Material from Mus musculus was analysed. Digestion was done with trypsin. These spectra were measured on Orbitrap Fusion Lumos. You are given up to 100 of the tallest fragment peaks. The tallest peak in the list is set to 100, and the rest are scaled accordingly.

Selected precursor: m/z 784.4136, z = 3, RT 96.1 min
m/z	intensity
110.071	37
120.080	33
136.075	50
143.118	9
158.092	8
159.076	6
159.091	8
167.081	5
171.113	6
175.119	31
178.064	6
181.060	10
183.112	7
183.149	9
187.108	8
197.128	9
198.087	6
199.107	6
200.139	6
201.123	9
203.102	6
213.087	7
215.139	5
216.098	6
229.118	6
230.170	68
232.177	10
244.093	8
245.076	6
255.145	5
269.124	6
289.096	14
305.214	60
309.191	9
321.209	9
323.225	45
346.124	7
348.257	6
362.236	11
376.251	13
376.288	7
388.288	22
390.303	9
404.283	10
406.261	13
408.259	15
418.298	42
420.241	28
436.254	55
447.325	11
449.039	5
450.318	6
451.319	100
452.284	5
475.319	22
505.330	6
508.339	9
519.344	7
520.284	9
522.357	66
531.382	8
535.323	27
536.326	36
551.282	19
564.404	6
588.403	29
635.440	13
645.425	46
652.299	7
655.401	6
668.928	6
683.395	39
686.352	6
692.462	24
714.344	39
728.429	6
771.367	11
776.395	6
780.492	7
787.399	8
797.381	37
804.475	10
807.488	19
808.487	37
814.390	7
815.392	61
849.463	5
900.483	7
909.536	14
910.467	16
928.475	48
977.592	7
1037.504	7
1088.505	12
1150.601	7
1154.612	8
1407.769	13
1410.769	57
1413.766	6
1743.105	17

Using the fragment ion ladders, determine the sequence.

Precursor m/z 784.4136 at 3+ works out to 2350.219 Da neutral mass.

y series (read from the C-terminus; start 19.018, water plus a proton):
y1 451.319: +432.301 = K(+304.21)
y2 522.357: +71.038 = A
y3 635.440: +113.083 = L/I
y4 692.462: +57.022 = G
y5 807.488: +115.026 = D
y7 977.592: +170.104 = maybe A + V, or G + L/I; order not shown
Spacing between the final y ion and MH+: 1373.63 = an unassigned stretch

The b-ion series, read from the N-terminus, with a start of 1.007 (one proton):
b1 420.241: +419.234 = D with the terminal +304.21
b2 551.282: +131.041 = M
b3 714.344: +163.062 = Y
b4 815.392: +101.048 = T
b5 928.475: +113.083 = L/I
b6 1088.505: +160.030 = C(+57.02)

Joining the ladders at b 1088.505 and y 977.592: 286.14 = an unassigned stretch

Reading, N- to C-terminus: [TMTpro]-DMYTLC[Carbamidomethyl]{286.14}{170.104}DGLAK[TMTpro] (unresolved stretches are given as masses). Mass does not tell L from I, so L stands for either.

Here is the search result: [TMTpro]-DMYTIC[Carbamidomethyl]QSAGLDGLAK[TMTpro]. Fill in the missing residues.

- QSA: calculated 286.128, observed 286.14
- GL: calculated 170.106, observed 170.104
The whole peptide comes to 2350.216 Da, against 2350.219 measured.

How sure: 0.99
Annotation: immonium Y at 136.075; SAG-H2O internal at 198.087; SAG internal at 216.098; tag ion at 305.214; b1 at 420.241; y1 at 451.319; y2-NH3 at 505.330; y2 at 522.357; b2 at 551.282; y3 at 635.440; a3 at 686.352; y4 at 692.462; b3 at 714.344; a4 at 787.399; b4-H2O at 797.381; y5 at 807.488; b4 at 815.392; a5 at 900.483; b5-H2O at 910.467; b5 at 928.475; y7 at 977.592; b6 at 1088.505